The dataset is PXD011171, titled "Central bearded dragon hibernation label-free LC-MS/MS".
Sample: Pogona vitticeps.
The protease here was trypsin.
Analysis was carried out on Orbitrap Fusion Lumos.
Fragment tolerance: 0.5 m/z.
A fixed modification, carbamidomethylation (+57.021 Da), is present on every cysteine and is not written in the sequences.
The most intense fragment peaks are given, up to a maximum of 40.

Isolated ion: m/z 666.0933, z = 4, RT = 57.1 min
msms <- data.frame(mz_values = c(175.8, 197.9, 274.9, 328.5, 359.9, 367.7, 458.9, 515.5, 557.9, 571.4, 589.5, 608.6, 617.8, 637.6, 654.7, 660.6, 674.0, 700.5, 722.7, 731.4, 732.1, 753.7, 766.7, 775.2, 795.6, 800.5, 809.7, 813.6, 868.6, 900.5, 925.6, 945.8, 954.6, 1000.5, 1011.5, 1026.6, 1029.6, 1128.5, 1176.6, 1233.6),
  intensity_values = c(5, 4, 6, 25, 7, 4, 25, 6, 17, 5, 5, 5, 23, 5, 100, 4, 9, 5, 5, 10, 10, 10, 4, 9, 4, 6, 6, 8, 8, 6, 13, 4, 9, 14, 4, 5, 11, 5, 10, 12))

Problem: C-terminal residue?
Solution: The residue is arginine (R).

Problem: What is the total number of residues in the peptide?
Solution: Residue count: 25.

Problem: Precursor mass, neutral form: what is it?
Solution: Computed: 2660.344 Da. Method: (m/z − 1.00728) × 4.

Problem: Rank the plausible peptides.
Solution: {"KTFGHELSEFGLDSSTGDVPVVAIR": "99%"}

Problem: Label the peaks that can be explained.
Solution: 654.7 y6, 617.8 b11^2, 925.6 y9, 1233.6 b11, 1029.6 b9, 753.7 y7, 1176.6 b10, 731.4 b13^2, 775.2 b14^2, 674.0 b12^2, 868.6 y8, 813.6 b7, 515.5 b9^2, 900.5 b8, 809.7 b15-H2O^2, 700.5 b6, 1026.6 y10, 637.6 y6-NH3, 571.4 b5, 795.6 b7-H2O, 1011.5 b9-H2O

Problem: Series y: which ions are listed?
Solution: y6, y7, y8, y9 and y10.

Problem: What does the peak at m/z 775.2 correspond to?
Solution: The signal at m/z 775.2 is annotated b14^2: the first 14 residues (KTFGHELSEFGLDS), charge 2+.

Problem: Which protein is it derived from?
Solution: Protein disulfide-isomerase (PDIA3, A0A6J0TDZ9), residues 448 to 472.